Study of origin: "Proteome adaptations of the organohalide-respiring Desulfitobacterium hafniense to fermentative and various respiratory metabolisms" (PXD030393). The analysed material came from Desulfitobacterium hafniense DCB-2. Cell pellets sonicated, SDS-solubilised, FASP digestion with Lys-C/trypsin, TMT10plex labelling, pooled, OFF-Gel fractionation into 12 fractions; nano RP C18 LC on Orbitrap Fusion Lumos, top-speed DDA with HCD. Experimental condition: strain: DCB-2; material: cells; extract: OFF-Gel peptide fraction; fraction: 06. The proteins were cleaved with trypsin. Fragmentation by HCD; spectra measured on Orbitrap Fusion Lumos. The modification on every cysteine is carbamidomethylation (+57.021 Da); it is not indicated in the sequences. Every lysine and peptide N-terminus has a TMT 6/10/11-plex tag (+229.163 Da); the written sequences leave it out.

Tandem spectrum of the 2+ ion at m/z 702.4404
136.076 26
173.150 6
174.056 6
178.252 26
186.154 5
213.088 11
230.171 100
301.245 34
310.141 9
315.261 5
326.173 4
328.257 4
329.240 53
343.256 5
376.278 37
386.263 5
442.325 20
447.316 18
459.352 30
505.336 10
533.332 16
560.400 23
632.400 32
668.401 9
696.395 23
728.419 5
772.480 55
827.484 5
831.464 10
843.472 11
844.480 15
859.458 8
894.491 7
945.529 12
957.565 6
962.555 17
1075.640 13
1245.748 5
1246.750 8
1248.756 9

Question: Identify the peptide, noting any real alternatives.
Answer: VIW[Trp->Kynurenin]PDIAK
Confidence: 90%

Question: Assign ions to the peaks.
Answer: 213.088 PD internal; 230.171 tag ion; 301.245 a1; 326.173 PDI internal; 329.240 b1; 376.278 y1; 442.325 b2; 447.316 y2; 560.400 y3; 632.400 b3; 772.480 y5; 844.480 b5; 945.529 y6-NH3; 957.565 b6; 962.555 y6; 1075.640 y7

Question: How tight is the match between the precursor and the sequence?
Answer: The calculated value is m/z 702.4368, and the resulting error is +5.2 ppm.